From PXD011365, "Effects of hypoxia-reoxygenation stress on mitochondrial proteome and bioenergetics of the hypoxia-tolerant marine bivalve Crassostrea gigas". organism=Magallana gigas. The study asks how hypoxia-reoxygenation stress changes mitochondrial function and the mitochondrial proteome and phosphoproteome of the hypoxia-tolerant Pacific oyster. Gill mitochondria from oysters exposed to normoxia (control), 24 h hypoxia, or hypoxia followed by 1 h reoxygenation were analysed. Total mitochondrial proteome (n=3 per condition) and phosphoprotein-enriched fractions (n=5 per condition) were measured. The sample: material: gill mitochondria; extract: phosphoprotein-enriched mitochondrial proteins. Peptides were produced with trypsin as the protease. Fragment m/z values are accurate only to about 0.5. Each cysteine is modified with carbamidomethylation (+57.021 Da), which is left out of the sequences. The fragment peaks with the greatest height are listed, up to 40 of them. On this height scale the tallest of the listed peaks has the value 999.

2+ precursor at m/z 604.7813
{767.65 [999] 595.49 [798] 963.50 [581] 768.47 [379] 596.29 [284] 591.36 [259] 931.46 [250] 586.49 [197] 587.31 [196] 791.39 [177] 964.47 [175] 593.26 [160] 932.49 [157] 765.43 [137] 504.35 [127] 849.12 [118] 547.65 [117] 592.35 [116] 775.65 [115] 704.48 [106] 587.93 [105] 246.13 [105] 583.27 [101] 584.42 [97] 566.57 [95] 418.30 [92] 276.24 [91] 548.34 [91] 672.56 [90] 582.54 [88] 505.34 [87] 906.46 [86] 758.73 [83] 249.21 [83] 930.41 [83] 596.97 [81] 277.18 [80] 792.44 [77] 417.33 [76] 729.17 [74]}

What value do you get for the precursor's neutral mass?
First m/z − 1.00728, then × 2: 1207.548 Da.

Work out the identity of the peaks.
y3 +ELR: 417.33
y4 +S: 504.35
y5 +S: 591.36
y6 +L: 704.48
y7 +S: 791.39
y8 +D: 906.46
y9 +G: 963.50
b2 +NM: 246.13
b4 +GD: 418.30
precursor-H2O^2: 595.49
y5 13C: 592.35
y9 13C: 964.47

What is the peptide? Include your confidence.
NMGDSLSSELR
ID confidence: 99%

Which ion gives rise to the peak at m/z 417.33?
Ion: y3. m/z: 417.33. Corresponds to the last 3 residues (ELR), charge 1+.

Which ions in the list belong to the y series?
y3, y4, y5, y6, y7, y8 and y9.

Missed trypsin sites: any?
No missed cleavages.

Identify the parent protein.
Cullin-associated NEDD8-dissociated protein 1 (CGI_10008933, K1PK85), residues 592 to 602 (not unique: other genes encoding it, 1).